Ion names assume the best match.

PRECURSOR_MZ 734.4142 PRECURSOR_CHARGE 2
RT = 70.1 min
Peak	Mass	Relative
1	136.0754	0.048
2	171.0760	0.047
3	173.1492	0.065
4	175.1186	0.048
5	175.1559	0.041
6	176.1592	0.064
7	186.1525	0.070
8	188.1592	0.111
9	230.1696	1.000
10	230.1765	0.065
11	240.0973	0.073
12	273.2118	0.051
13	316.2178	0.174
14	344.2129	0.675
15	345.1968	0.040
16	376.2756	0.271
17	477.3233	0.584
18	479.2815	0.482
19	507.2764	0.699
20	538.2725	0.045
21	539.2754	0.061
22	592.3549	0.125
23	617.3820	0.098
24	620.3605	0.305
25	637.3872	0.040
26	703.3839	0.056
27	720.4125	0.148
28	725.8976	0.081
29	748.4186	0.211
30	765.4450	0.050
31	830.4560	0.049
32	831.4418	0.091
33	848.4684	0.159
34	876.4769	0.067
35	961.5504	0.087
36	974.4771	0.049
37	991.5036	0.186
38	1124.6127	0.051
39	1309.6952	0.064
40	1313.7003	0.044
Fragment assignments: 230.1696 (intact tag), 507.2764 (b(2)), 344.2129 (b(1)), 477.3233 (y(2)), 479.2815 (a(2)), 620.3605 (b(3)), 376.2756 (y(1)), 748.4186 (b(4)), 991.5036 (b(6)), 316.2178 (a(1)), 848.4684 (y(5)), 720.4125 (y(4)), 592.3549 (y(3)), 831.4418 (y(5)-NH3), 961.5504 (y(6)), 725.8976 (parent-NH3++), 876.4769 (b(5)), 703.3839 (y(4)-NH3), 1124.6127 (y(7)), 974.4771 (b(6)-NH3), 830.4560 (y(5)-H2O), 136.0754 (Y immonium)
Peptide call: [+229.1629]-NYIQQDTK[+229.1629]
Confidence: confident
Elemental formula: C59[13C]8H108N14[15N]2O20; Calculated monoisotopic mass: 1466.8135 Da; Precursor mass error: +0.2 ppm; Intensity explained: 84%; Observed mass: 1466.814 Da; Residues whose order the peaks leave open: none

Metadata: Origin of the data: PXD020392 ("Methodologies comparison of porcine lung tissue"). Species sampled: Sus scrofa domesticus. Recorded for this sample: material: lung tissue; tmt mix: control and hydrogen sulfide inhalation lung samples; fraction: fraction 4. The protein sample was treated with trypsin for digestion. MS2 spectra: HCD, acquired on Orbitrap Fusion Lumos.